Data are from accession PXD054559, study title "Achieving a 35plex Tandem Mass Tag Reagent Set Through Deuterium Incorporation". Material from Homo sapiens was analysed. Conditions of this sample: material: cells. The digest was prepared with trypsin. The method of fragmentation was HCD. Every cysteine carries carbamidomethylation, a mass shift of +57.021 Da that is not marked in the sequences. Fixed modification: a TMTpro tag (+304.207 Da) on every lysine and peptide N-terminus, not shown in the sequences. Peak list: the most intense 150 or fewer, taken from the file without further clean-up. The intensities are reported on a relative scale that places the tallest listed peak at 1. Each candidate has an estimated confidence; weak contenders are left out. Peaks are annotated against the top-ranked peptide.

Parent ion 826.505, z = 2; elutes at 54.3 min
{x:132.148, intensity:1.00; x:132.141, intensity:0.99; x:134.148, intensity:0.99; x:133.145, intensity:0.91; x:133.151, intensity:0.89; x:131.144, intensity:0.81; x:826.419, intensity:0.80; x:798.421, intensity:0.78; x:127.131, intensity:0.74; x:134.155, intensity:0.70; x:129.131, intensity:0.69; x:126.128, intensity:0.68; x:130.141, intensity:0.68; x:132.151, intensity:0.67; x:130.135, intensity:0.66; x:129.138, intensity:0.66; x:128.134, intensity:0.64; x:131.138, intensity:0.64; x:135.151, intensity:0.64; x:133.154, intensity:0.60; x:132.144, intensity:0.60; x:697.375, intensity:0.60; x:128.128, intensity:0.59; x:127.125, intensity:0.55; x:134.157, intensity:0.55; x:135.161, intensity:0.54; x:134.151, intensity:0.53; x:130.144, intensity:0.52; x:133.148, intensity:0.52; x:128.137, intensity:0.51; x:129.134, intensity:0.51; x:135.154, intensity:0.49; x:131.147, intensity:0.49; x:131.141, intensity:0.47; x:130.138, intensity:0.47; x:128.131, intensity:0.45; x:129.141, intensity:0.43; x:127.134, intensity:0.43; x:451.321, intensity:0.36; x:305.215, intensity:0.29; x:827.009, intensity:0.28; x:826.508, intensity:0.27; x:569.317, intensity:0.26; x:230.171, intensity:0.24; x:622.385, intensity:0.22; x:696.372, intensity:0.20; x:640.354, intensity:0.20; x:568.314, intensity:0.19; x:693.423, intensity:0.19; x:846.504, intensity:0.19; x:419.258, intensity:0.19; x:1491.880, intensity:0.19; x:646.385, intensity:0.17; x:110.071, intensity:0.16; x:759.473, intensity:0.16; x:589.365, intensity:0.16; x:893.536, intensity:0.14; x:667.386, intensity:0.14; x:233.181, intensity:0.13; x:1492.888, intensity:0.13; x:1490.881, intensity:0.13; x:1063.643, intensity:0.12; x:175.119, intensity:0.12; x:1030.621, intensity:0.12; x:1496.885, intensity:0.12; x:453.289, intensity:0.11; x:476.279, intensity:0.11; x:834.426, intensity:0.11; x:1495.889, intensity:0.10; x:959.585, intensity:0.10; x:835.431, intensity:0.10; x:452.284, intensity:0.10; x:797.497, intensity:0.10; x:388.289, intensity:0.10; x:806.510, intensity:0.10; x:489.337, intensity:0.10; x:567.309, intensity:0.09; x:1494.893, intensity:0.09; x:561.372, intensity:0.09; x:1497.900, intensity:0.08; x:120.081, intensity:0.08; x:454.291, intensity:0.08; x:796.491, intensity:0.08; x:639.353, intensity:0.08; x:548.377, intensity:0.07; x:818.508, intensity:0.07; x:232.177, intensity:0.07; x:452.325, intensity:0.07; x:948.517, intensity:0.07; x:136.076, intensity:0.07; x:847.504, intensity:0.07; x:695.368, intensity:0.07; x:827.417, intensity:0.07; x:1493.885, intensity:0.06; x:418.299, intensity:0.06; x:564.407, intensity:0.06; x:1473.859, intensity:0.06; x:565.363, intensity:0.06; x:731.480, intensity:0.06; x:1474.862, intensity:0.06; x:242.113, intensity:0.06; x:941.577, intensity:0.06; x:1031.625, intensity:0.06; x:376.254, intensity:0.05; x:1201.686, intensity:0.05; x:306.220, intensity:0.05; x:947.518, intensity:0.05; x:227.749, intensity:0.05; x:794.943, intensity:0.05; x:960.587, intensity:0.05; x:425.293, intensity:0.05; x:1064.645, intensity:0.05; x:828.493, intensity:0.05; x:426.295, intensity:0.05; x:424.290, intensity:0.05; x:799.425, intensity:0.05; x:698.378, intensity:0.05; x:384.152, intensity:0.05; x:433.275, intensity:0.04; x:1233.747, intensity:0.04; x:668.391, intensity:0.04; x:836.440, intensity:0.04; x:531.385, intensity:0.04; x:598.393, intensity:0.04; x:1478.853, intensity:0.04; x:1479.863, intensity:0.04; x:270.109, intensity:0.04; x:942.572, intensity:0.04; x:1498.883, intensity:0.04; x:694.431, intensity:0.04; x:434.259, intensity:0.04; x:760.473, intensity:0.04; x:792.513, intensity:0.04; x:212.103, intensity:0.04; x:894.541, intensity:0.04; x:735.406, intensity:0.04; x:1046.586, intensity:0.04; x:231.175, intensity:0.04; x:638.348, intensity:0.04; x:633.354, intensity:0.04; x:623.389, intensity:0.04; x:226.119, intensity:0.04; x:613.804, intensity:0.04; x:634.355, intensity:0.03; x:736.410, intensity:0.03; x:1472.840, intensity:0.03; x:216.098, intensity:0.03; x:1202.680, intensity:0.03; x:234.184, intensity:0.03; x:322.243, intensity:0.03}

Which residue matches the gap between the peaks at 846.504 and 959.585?
The distance between the peaks is 113.081, which fits the residue mass of leucine or isoleucine (L/I), 113.084.

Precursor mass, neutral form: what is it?
M = (m/z − 1.00728) × 2 = 1650.995 Da.

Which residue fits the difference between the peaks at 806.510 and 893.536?
A gap of 87.026 fits serine (S), residue mass 87.032.

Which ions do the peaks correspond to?
- y1 +K, 451.32
- y2 +N, 565.36
- y3 +G, 622.39
- y4 +A, 693.42
- y5 +L, 806.51
- y6 +S, 893.54
- y8 +GL, 1063.64
- y10 +GL, 1233.75
- b1 +N, 419.26
- b2 +G, 476.28
- b3 +L, 589.37
- b4 +G, 646.39
- b5 +L, 759.47
- b6 +S, 846.50
- b7 +L, 959.59
- b8 +A, 1030.62
- b10 +GN, 1201.69
- b6-H2O, 828.49
- b7-H2O, 941.58
- a3, 561.37
- a6, 818.51
- p++, 826.51
- cleaved tag, 305.22
- reporter, 126.13
- reporter, 127.13
- reporter, 127.13
- reporter, 127.13
- reporter, 128.13
- reporter, 128.13
- reporter, 128.13
- reporter, 128.14
- reporter, 129.13
- reporter, 129.13
- reporter, 129.14
- reporter, 129.14
- reporter, 130.14
- reporter, 130.14
- reporter, 130.14
- reporter, 130.14
- reporter, 131.14
- reporter, 131.14
- reporter, 131.14
- reporter, 131.15
- reporter, 132.14
- reporter, 132.14
- reporter, 132.15
- reporter, 132.15
- reporter, 133.15
- reporter, 133.15
- reporter, 133.15
- reporter, 133.15
- reporter, 134.15
- reporter, 134.15
- reporter, 134.16
- reporter, 134.16
- reporter, 135.15
- reporter, 135.15
- reporter, 135.16
- cleaved tag iso1, 306.22
- y1 iso1, 452.33
- y3 iso1, 623.39
- y4 iso1, 694.43
- b5 iso1, 760.47
- p++ iso1, 827.01
- b6 iso1, 847.50
- y6 iso1, 894.54
- b7-H2O iso1, 942.57
- b7 iso1, 960.59
- b8 iso1, 1031.63
- y8 iso1, 1064.65
- b10 iso1, 1202.68

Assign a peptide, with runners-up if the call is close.
NGLGLSLAGNK
Estimated confidence: secure, 99%
Competing matches: -

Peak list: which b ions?
b1, b2, b3, b4, b5, b6, b7, b8 and b10.

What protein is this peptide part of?
InaD-like protein (PATJ, Q8NI35), residues 1247 to 1257.

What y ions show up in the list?
y1, y2, y3, y4, y5, y6, y8 and y10.